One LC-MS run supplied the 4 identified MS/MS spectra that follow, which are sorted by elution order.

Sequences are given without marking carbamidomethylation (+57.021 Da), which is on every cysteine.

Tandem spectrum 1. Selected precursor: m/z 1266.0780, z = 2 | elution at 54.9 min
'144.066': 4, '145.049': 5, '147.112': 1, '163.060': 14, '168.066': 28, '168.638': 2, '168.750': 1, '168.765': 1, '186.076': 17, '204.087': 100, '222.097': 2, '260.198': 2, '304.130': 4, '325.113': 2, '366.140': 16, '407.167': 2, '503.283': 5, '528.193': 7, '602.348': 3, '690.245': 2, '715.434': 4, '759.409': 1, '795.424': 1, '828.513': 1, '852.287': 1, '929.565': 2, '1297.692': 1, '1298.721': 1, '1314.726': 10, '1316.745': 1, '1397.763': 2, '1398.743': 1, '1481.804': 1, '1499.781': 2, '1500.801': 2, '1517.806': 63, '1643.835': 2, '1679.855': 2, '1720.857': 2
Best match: GVN(+1216.42)DTLLVNELK
Chance of being right: 90%
Modified residues: an N-glycan of composition HexNAc2Hex5 on N3; Precursor error: -0.2 ppm
Fragment annotation: y(1)+ at 147.112, y(2)+ at 260.198, y(4)+ at 503.283, y(5)+ at 602.348, y(6)+ at 715.434, y(7)+ at 828.513, y(8)+ at 929.565, b(8)-NH3+ at 795.424, oxonium HexNAc fragment at 144.066, oxonium HexNAc-2H2O at 168.066, oxonium HexNAc-H2O at 186.076, oxonium HexNAc at 204.087, oxonium HexHexNAc at 366.140, oxonium Hex2HexNAc at 528.193, Y1++ at 759.409, Y0+ at 1314.726, Y1+ at 1517.806, Y2+ at 1720.857

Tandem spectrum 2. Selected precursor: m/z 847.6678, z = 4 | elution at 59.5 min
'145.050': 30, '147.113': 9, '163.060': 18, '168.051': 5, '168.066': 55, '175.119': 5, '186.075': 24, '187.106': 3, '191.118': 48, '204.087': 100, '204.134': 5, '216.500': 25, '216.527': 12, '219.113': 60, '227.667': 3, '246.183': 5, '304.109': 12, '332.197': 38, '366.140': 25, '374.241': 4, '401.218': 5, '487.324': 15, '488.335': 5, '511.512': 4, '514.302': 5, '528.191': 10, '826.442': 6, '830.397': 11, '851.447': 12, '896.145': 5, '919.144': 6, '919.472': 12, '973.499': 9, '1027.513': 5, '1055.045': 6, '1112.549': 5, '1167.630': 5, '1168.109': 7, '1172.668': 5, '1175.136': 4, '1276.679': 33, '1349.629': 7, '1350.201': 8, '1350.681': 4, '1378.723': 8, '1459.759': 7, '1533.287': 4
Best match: AFLLSLAALRDNHTHSDIQVK carrying about 1038 Da of N-glycan of unsettled composition
Chance of being right: 90%
Fragment annotation: y(1)+ at 147.113, y(2)+ at 246.183, y(3)+ at 374.241, y(4)+ at 487.324, y(7)+ at 826.442, b(2)+ at 219.113, b(3)+ at 332.197, b(5)-H2O+ at 514.302, a(2)+ at 191.118, oxonium HexNAc-2H2O at 168.066, oxonium HexNAc-H2O at 186.075, oxonium HexNAc at 204.087, oxonium HexHexNAc at 366.140, oxonium Hex2HexNAc at 528.191, Y1+++ at 851.447, Y2+++ at 919.144, Y0++ at 1175.136, Y1++ at 1276.679, Y2+++ isotope at 919.472

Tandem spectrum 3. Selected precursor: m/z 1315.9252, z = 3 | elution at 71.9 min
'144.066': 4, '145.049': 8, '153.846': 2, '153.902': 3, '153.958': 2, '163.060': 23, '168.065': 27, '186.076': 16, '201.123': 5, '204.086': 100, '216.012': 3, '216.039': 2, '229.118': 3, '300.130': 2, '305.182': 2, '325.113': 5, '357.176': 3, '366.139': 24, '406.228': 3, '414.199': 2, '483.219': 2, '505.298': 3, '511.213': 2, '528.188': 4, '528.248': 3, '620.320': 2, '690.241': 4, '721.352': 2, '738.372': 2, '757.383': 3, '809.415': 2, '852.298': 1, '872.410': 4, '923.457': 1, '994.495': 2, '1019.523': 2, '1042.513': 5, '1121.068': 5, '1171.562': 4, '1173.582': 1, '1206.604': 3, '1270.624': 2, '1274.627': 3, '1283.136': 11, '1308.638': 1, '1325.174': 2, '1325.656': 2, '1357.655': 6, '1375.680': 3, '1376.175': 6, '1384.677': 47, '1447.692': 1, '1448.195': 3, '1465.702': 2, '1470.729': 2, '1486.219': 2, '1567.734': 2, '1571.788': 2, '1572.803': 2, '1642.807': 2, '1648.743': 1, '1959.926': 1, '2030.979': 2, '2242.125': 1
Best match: DLQGNPIAN(+1378.48)ATLSVEGIDHDVTSAK at M+2
Chance of being right: 90%
Modified residues: an N-glycan of composition HexNAc2Hex6 on N9
Fragment annotation: y(3)+ at 305.182, y(4)+ at 406.228, y(5)+ at 505.298, y(6)+ at 620.320, y(7)+ at 757.383, y(8)+ at 872.410, y(10)+ at 1042.513, y(11)+ at 1171.562, y(12)+ at 1270.624, y(13)+ at 1357.655, y(14)+ at 1470.729, y(15)+ at 1571.788, y(20)++ at 1019.523, b(2)+ at 229.118, b(3)+ at 357.176, b(4)+ at 414.199, b(7)+ at 738.372, b(8)+ at 809.415, b(9)+ at 923.457, b(10)+ at 994.495, b(5)-NH3+ at 511.213, b(7)-NH3+ at 721.352, a(2)+ at 201.123, oxonium HexNAc fragment at 144.066, oxonium HexNAc-2H2O at 168.065, oxonium HexNAc-H2O at 186.076, oxonium HexNAc at 204.086, oxonium HexHexNAc at 366.139, oxonium Hex2HexNAc at 528.188, Y0++ at 1283.136, Y1++ at 1384.677, Y2++ at 1486.219, int. QGN at 300.130, y(15)+ isotope at 1572.803

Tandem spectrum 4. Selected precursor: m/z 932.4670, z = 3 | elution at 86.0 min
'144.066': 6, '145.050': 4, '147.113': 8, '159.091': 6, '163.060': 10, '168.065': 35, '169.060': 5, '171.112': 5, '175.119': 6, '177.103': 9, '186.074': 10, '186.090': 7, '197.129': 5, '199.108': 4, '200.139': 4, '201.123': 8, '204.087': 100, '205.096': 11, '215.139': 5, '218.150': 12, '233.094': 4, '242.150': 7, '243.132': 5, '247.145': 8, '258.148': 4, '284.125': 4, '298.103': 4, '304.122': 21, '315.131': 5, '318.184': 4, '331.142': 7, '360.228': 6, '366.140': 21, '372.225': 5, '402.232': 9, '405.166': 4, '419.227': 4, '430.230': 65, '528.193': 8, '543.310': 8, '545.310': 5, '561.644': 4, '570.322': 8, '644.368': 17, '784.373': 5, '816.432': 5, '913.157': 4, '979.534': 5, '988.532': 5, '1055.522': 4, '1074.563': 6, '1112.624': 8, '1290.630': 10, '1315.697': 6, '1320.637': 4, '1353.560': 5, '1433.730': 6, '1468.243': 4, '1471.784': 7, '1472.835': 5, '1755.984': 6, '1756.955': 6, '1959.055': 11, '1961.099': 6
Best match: VFLQGVQLNLTLPDAK plus an N-glycan near 1038 Da; its composition is open, taking the precursor as the M+1 isotope peak
Chance of being right: 90%
Fragment annotation: y(1)+ at 147.113, y(2)+ at 218.150, y(4)+ at 430.230, y(5)+ at 543.310, y(10)+ at 1112.624, b(2)+ at 247.145, b(3)+ at 360.228, b(5)+ at 545.310, b(6)+ at 644.368, y(2)-H2O+ at 200.139, y(2)-NH3+ at 201.123, oxonium HexNAc fragment at 144.066, oxonium HexNAc-2H2O at 168.065, oxonium HexNAc-H2O at 186.074, oxonium HexNAc at 204.087, oxonium HexHexNAc at 366.140, oxonium Hex2HexNAc at 528.193, Y0+ at 1755.984, Y1+ at 1959.055, int. LT-H2O at 197.129, int. LT at 215.139, int. LQ at 242.150, int. PDA at 284.125

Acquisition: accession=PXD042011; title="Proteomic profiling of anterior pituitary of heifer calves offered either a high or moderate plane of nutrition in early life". Material from Bos taurus was analysed. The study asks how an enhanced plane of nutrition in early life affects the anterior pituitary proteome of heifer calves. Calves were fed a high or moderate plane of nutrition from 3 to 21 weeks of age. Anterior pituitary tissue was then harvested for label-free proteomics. Experimental condition: material: anterior pituitary; time: 21 weeks of age. For digestion, trypsin was used. Mass spectrometer: Q Exactive HF. Fragmentation method: HCD.